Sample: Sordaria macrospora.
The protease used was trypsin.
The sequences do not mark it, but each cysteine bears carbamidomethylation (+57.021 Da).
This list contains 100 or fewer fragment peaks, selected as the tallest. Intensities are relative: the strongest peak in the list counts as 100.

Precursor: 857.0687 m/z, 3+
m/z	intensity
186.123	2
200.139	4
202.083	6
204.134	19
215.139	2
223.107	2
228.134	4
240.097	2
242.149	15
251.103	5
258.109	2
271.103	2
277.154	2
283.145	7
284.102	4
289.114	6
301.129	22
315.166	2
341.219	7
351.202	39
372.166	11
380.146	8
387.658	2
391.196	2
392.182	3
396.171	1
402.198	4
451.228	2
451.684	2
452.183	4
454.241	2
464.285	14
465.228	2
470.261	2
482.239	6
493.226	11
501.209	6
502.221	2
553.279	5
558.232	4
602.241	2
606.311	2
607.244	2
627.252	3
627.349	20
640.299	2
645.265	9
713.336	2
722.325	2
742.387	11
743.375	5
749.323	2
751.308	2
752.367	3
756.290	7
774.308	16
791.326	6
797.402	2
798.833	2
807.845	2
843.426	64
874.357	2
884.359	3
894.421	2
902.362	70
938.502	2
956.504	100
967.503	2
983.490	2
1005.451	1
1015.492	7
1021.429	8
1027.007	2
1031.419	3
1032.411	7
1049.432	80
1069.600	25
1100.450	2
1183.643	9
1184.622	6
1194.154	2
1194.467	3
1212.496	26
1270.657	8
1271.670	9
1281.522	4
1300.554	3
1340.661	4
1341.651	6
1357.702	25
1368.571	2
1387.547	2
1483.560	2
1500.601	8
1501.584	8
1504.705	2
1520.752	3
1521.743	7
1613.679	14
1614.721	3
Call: YHAEGSEQFYSSNIITDYLFGK (very high, 99%)
PTMs: none | Chemical formula: C118H165N27O38 | Calculated mass: 2568.1809 Da | Share of listed intensity explained: 84% | Backbone bonds with an ion: 19 of 21 | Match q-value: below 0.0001 | Taxon: Sordaria macrospora
Peaks accounted for:
y2-H2O 186.12
internal NI-CO 200.14
internal SN 202.08
y2 204.13
internal IT 215.14
internal YS-CO 223.11
internal NI 228.13
internal EQ-H2O 240.10
internal YS 251.10
internal EQ 258.11
internal SSN-H2O 271.10
internal YL 277.15
internal SSN 289.11
b2 301.13
internal SNI 315.17
internal NII 341.22
y3 351.20
b3 372.17
internal TDY 380.15
b7²⁺ 387.66
internal DYL 392.18
internal SSNI 402.20
b8²⁺ 451.68
y4 464.29
internal ITDY 493.23
b4 501.21
b5 558.23
b6-H2O 627.25
y5 627.35
b6 645.27
y6 742.39
y13-NH3²⁺ 752.37
b7-H2O 756.29
b7 774.31
b14-NH3²⁺ 798.83
y7 843.43
b8-H2O 884.36
b8 902.36
y8-H2O 938.50
y8 956.50
a9 1021.43
b9-H2O 1031.42
b9-NH3 1032.41
b9 1049.43
y9 1069.60
y10 1183.64
b10-H2O 1194.47
b10 1212.50
y11 1270.66
y11+i 1271.67
b11-H2O 1281.52
y12-NH3 1340.66
y12 1357.70
b13-NH3 1483.56
b13 1500.60
y13 1520.75
b14 1613.68